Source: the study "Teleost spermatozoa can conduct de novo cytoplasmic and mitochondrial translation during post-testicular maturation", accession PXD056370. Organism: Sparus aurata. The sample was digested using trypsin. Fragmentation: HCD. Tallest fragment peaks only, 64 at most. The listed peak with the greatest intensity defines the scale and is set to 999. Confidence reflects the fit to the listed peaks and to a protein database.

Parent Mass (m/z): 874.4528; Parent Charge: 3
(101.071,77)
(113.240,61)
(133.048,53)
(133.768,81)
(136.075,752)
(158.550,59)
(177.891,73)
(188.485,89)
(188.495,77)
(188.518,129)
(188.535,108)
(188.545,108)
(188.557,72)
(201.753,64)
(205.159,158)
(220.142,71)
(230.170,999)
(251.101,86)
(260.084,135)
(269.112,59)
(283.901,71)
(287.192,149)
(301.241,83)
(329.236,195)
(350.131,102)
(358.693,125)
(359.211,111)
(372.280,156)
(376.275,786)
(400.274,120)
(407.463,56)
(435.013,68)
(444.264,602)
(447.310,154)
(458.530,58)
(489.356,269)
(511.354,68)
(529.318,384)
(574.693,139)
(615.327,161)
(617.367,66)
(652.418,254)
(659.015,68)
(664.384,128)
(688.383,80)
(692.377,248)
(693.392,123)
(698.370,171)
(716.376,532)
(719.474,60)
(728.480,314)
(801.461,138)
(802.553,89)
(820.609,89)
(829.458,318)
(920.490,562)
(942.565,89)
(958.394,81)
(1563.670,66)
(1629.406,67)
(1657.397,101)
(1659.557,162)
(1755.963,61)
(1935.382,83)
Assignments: 230.170 is whole tag, 376.275 is y1, 136.075 is imm(Y), 444.264 is b2, 716.376 is b5, 829.458 is b6, 489.356 is y2, 652.418 is y3, 329.236 is b1, 698.370 is b5-H2O, 615.327 is b4, 801.461 is a6, 260.084 is int SGD, 350.131 is int DYA, 301.241 is a1, 688.383 is a5, 101.071 is imm(Q)
Possible sequences:
1. (+229.16)-VN(+0.98)GNTILGASGDYADYQYLK(+229.16): high
Share of listed intensity explained: 51%
Residues whose order the peaks leave open: G3-N4, L7-Q17